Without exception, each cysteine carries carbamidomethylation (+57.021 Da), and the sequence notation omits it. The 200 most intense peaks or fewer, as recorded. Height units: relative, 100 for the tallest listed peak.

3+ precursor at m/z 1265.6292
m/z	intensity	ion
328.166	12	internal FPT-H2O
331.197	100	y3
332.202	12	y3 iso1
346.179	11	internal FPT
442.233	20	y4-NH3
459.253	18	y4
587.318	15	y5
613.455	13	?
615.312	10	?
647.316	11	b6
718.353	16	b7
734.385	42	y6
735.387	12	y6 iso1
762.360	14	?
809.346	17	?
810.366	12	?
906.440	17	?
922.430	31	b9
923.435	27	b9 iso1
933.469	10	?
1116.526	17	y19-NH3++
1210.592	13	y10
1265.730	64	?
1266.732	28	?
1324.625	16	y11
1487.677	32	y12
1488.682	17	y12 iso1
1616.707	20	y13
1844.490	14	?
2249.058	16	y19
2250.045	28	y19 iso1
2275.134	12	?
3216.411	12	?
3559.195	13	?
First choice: LGAEM[+31.9898]LAGFPTLLSLPFTSSLEYNETM[+15.9949]VFQQPSK - 35%

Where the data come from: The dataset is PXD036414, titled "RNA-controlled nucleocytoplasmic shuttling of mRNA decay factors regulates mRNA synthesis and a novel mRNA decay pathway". Sampled organism(s): Saccharomyces cerevisiae. Sample details: treatment: anti-FLAG pull-down (bait Xrn1-FLAG); extract: SDS-PAGE in-gel tryptic digest. Digestion enzyme: trypsin. Spectra were recorded on Q Exactive using HCD fragmentation.